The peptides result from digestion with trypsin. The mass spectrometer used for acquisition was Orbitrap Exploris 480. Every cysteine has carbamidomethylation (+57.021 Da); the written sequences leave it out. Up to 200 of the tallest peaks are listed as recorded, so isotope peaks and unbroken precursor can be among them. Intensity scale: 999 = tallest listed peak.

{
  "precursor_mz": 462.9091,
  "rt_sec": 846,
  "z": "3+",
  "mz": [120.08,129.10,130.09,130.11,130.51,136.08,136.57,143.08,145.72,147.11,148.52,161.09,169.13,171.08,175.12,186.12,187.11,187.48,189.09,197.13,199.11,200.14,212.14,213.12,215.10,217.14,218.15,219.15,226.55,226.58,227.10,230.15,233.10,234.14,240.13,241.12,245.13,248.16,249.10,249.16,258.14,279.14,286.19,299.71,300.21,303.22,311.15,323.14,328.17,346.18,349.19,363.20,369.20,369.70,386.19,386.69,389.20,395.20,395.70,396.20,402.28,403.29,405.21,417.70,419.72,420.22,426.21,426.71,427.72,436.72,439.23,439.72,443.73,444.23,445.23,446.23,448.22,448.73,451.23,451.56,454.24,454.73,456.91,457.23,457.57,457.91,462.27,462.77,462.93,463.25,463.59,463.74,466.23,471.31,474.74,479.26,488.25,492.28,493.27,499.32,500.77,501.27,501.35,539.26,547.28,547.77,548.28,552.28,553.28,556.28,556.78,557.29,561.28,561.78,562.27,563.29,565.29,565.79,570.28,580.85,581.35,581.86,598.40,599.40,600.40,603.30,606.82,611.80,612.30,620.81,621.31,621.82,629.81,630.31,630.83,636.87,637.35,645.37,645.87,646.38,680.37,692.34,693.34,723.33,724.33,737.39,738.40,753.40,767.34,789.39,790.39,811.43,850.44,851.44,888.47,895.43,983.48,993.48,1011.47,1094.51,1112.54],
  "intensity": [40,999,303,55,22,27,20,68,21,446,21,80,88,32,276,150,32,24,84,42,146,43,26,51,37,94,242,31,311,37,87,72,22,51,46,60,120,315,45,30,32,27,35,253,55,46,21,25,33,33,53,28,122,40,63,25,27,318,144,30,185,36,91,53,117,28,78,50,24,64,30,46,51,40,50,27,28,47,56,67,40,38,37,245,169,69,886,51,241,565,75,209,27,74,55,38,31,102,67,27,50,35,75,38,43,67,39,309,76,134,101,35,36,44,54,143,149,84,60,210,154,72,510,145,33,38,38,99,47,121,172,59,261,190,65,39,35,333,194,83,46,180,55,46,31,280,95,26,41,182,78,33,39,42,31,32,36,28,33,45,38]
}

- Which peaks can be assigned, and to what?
  120.08 is imm F | 129.10 is y1-18 | 130.09 is y1-17 | 130.11 is y1-18+i | 147.11 is y1 | 230.15 is a2 | 240.13 is b2-18 | 241.12 is b2-17 | 248.16 is y2 | 249.16 is y2+i | 258.14 is b2 | 328.17 is internal TPF-18 | 346.18 is internal TPF | 448.22 is b8^2 | 457.23 is p-17^3 | 457.57 is p-17^3+i | 457.91 is p-17^3+2i | 492.28 is y4 | 500.77 is y9^2 | 501.27 is y9^2+i | 556.28 is y10-18^2 | 556.78 is y10-18^2+i | 557.29 is y10-18^2+2i | 561.28 is b10-18^2 | 561.78 is b10-17^2 | 565.29 is y10^2 | 565.79 is y10^2+i | 570.28 is b10^2 | 611.80 is b11-18^2 | 620.81 is b11^2 | 621.31 is b11^2+i | 629.81 is y11^2 | 630.31 is y11^2+i | 895.43 is b8 | 1112.54 is y10-17

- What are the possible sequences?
  KEEGGRHTPFTK
Estimated confidence: 99%

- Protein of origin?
  Elongation factor Tu (tuf, H9UD99), residues 318 to 329.

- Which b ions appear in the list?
  b2, b8, b10 and b11.

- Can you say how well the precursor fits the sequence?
  The error is +0.2 ppm, given a calculated m/z of 462.9090.